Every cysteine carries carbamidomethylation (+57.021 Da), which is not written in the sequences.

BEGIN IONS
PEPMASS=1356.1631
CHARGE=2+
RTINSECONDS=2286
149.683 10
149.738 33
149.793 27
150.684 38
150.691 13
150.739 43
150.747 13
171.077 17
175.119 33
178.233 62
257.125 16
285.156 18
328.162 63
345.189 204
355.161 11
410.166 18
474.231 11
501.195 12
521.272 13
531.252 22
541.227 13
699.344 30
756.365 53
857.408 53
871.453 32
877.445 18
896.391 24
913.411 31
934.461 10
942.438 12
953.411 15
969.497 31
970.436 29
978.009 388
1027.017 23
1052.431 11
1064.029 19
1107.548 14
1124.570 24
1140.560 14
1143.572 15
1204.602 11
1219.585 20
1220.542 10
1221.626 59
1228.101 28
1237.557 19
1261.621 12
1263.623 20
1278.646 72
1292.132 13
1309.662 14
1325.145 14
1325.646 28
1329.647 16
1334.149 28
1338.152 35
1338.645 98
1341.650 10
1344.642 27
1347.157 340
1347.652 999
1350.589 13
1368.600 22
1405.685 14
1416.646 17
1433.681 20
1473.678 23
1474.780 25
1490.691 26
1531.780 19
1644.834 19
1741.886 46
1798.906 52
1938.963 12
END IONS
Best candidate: QGAP[+15.9949]GASGDRGPP[+15.9949]GPVGPPGLTGPAGEP[+15.9949]GR
Reliability: fair
Peaks accounted for:
prec-17^2+ 1347.652
y21^2+ 978.009
prec-18^2+ 1347.157
y3 345.189
y14 1278.646
y3-17 328.162
y13 1221.626
y9 857.408
y8 756.365
y20 1798.906
y19 1741.886
y1 175.119
y19^2+ 871.453
y21-17^2+ 969.497
b10 913.411
y7 699.344
b11 970.436
y27^2+ 1228.101
b17 1490.691
y12 1124.570
b10-17 896.391
y22-17^2+ 1027.017
b17-17 1473.678
y5 531.252
y28^2+ 1263.623
b16 1433.681
y27-17^2+ 1219.585
y17 1531.780
y18 1644.834
b14 1237.557
y23^2+ 1064.029
b5-17 410.166
b16-17 1416.646
int. P[+15.9949]G 171.077
b3 257.125
b11-17 953.411
a16 1405.685
y24^2+ 1107.548
y29^2+ 1292.132
int. PP[+15.9949]GPVG 521.272
int. P[+15.9949]GASGD 501.195
a11 942.438
y14-17 1261.621
y13-17 1204.602
int. PAGE 355.161
y4 474.231

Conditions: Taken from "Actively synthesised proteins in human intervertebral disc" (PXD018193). The specimen is from Homo sapiens. Experimental condition: material: nucleus pulposus; clinical group: adolescent idiopathic scoliosis (young, non-degenerated); treatment: ex vivo explant culture with heavy arginine and lysine in hypoxia (1% oxygen); time: 7 days; medium: arginine- and lysine-free alpha-MEM with 10% dialysed FBS, Arg6 and Lys4. Protease for the digest: trypsin. Instrument used: Orbitrap Fusion Lumos. Fragmentation used: HCD.